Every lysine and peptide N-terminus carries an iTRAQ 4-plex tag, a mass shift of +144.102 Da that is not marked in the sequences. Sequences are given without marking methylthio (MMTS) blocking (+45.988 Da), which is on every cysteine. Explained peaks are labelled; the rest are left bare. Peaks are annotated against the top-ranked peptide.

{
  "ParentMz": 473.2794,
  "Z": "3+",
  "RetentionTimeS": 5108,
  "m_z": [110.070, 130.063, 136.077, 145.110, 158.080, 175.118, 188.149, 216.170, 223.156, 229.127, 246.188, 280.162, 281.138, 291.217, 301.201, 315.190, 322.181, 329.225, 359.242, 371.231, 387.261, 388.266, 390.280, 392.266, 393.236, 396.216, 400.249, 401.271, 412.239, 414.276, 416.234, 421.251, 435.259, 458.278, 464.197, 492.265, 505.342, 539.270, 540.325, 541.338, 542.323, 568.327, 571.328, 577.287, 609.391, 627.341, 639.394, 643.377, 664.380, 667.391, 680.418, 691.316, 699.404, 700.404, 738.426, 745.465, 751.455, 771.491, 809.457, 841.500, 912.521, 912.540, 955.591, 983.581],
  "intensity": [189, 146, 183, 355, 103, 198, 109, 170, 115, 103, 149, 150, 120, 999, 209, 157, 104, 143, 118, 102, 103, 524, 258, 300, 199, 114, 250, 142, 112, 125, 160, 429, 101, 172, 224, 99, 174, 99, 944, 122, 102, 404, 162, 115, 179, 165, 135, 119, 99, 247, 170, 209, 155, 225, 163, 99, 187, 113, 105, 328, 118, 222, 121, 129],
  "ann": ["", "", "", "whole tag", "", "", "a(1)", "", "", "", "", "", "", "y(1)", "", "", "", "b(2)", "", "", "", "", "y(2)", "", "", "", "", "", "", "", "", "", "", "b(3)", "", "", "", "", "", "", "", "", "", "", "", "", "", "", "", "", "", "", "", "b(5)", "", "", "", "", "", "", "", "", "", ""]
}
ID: AIELEVDGGVK (prob. 0.95)
Modified residues: only the fixed ones
Elemental formula: C57[13C]6H108N14[15N]2O20
Monoisotopic mass: 1416.8068 Da
Error: +6.8 ppm
Intensity explained: 18%
Bonds covered: 5 of 10
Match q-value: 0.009
Source protein: Ribulose-phosphate 3-epimerase (rpe, A0A2W1KLX4)
Residues: 170-180
Species: Acidithiobacillus ferrooxidans
Observed mass: 1416.816 Da

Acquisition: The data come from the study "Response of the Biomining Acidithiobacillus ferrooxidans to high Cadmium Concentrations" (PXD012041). The specimen is from Acidithiobacillus ferrooxidans ATCC 53993. The digest was prepared with trypsin. What were the spectra measured on? TripleTOF 5600.